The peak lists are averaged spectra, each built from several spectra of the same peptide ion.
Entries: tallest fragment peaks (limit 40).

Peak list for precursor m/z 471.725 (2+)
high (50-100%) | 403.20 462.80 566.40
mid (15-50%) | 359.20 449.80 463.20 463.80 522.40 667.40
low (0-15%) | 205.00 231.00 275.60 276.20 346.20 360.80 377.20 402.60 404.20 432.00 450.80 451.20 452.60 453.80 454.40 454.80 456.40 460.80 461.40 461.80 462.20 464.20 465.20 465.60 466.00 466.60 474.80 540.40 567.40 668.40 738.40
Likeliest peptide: FGATYGGNR 0.99
Mods: none
Molecular formula: C41H59N13O13
Matched intensity: 54%
Bond coverage: 5 of 8
Stretches of unproven order: F1-G2, G7-R9
Ion assignments:
b2	205.00
b3	276.20
y3	346.20
b4-H2O	359.20
b4	377.20
y4	403.20
y4 isotope	404.20
p-H2O^2+	462.80
b5	540.40
y5	566.40
y5 isotope	567.40
y6	667.40
y6 isotope	668.40
y7	738.40

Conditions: The sample derives from Danio rerio. The experiment used CID for fragmentation. Low-resolution MS/MS; allow 0.5 m/z on fragment masses.